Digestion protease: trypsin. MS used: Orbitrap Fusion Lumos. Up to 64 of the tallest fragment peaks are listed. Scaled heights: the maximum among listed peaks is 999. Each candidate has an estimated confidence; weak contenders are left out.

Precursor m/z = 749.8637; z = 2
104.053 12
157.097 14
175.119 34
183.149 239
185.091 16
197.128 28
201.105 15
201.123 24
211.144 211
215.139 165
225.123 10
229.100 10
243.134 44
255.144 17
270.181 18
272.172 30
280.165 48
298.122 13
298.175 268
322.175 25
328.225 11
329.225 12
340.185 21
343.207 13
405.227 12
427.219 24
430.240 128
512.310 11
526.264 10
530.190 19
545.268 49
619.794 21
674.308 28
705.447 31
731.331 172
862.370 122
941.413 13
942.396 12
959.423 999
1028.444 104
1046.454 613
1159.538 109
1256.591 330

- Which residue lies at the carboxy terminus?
  R = arginine.

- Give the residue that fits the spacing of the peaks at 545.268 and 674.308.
  The distance between the peaks is 129.040, which fits the residue mass of glutamate (E), 129.043.

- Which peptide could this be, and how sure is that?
  * EIPLSPMGEDSAPR [secure, 99%]

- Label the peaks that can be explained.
  104.053: Imm-M, 157.097: internal SP-CO, 175.119: y1+, 183.149: internal IP-CO, 185.091: internal SP, 201.105: internal PM-CO, 201.123: internal LS, 211.144: internal IP, 215.139: a2+, 225.123: b2-H2O+, 229.100: internal PM, 243.134: b2+, 255.144: y2-NH3+, 272.172: y2+, 280.165: internal PLS-H2O, 298.175: internal PLS, 322.175: b3-H2O+, 340.185: b3+, 343.207: y3+, 430.240: y4+, 526.264: internal PLSPM, 530.190: internal PMGED, 545.268: y5+, 619.794: y12-H2O++, 674.308: y6+, 731.331: y7+, 862.370: y8+, 941.413: y9-H2O+, 942.396: y9-NH3+, 959.423: y9+, 1028.444: y10-H2O+, 1046.454: y10+, 1159.538: y11+, 1256.591: y12+

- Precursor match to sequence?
  The calculated value is m/z 749.8639, and the resulting error is -0.3 ppm.

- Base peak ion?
  The m/z 959.423 peak is y9+, meaning the last 9 residues (PMGEDSAPR), charge 1+.

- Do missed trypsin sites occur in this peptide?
  No missed cleavages.